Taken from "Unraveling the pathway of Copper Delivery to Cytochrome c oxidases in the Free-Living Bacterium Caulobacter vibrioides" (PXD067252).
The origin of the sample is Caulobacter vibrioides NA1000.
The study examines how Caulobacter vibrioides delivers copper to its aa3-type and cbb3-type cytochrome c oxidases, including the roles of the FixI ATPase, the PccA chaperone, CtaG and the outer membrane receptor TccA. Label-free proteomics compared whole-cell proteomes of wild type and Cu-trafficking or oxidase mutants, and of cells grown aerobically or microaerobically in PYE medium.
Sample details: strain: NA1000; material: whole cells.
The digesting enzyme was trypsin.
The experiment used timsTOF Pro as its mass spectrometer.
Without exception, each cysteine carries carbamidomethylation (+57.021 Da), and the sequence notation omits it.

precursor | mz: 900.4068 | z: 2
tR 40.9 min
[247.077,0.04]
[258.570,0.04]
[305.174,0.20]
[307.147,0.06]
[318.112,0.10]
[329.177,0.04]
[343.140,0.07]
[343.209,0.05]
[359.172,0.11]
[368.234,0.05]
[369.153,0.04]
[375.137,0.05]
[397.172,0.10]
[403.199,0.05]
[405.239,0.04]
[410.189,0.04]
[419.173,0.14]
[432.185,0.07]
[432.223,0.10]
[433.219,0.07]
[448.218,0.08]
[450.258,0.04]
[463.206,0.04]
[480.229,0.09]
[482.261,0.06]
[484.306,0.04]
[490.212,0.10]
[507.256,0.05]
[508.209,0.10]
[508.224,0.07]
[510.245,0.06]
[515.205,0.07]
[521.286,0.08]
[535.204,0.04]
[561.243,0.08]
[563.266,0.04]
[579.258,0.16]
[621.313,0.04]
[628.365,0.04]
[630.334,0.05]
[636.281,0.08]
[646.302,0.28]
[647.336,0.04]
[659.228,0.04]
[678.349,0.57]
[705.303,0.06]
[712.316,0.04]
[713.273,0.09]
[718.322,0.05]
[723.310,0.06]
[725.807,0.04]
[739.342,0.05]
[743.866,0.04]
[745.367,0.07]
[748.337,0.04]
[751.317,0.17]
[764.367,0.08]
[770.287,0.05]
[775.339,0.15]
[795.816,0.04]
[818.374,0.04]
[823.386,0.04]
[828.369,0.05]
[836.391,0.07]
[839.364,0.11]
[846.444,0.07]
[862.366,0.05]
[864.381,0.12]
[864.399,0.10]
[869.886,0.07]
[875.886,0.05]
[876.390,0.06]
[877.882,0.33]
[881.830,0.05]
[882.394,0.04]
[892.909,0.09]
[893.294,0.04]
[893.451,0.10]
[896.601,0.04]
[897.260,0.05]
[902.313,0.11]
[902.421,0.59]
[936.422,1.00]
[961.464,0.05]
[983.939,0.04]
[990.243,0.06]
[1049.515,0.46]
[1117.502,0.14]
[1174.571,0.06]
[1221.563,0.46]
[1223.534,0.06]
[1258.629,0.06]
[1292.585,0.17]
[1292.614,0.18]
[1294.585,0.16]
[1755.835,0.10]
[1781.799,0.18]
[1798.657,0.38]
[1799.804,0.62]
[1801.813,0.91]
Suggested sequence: FASAMAGDLPGFEEAMR
Probability: 99%
Modified residues: none | Formula: C78H118N20O25S2 | Error: -1.6 ppm | Share of listed intensity explained: 29% | Cleavages seen: 8 of 16 | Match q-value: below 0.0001 | Protein's organism: Caulobacter vibrioides | Measured neutral mass: 1798.799 Da | Stretches of unproven order: F1-A4, G11-E13, E14-R17
Peaks accounted for: 839.36: y7 | 936.42: y8 | 1049.52: y9 | 1221.56: y11 | 1292.59: y12 | 712.32: y13^2 | 508.22: b5 | 579.26: b6 | 636.28: b7 | 751.32: b8 | 864.40: b9 | 961.46: b10 | 1294.59: b13 | 818.37: y16-17^2 | 359.17: b4-18 | 490.21: b5-18 | 561.24: b6-18 | 480.23: a5 | 375.14: internal MAGD